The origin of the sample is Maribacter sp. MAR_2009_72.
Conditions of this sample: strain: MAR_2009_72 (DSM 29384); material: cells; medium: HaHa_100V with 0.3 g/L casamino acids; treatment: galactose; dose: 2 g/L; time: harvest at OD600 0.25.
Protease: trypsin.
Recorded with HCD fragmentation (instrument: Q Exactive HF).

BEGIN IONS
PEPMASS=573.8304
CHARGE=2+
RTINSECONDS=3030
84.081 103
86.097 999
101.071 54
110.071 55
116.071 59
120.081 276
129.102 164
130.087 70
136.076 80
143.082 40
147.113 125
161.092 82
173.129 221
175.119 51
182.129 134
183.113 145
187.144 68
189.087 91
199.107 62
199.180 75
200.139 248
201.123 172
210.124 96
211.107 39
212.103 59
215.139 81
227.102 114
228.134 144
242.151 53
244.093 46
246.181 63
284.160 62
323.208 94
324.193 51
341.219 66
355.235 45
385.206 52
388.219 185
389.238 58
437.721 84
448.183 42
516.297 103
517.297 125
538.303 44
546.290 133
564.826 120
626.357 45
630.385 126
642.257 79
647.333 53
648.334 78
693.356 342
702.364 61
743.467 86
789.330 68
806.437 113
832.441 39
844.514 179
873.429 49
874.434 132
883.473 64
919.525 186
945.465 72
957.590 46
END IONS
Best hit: QVLIFGNEVK 0.99
PTMs: none
Chemical formula: C53H87N13O15
Monoisotopic mass: 1145.6445 Da
Share of listed intensity explained: 51%
Cleavages seen: 6 of 9
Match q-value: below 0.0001
Measured neutral mass: 1145.646 Da
What each peak is:
ion	m/z
imm K-NH3	84.081
imm L/I	86.097
a1	101.071
imm F	120.081
y1-H2O	129.102
y1-NH3	130.087
y1	147.113
a2	200.139
b2-H2O	210.124
b2-NH3	211.107
b2	228.134
internal-NE	244.093
y2	246.181
b3-H2O	323.208
b3-NH3	324.193
b3	341.219
internal-FGNE	448.183
y5	546.290
precursor-H2O++	564.826
y6	693.356
y7	806.437
b8-H2O	883.473
y8	919.525
Likely also present: STITILQIEK, 2+, precursor 573.34. Ions: b2 189.087, y3 389.238, y4 517.297, y5 630.385, y6 743.467, y7 844.514